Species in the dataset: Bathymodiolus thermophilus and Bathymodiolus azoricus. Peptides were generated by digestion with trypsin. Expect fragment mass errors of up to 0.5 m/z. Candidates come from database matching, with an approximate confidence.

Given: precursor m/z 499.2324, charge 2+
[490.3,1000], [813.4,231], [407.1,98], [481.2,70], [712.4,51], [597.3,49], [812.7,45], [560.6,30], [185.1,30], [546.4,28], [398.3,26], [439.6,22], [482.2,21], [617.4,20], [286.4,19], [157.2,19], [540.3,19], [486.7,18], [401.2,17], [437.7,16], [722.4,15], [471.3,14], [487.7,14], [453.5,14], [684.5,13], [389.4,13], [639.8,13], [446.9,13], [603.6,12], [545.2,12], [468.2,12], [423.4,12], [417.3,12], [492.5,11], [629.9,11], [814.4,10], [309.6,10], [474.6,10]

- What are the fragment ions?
  185.1 [b2], 398.3 [y7-H2O++], 407.1 [y7++], 490.3 [prec-H2O++], 597.3 [y5], 712.4 [y6], 813.4 [y7], 814.4 [y7 M+1]

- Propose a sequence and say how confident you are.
  ALTDGSYDR - very high, 99%

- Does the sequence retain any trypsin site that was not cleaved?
  Missed cleavages: none.

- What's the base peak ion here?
  The ion observed at m/z 490.3 is prec-H2O++. It represents the whole peptide after loss of water.

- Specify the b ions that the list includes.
  b2.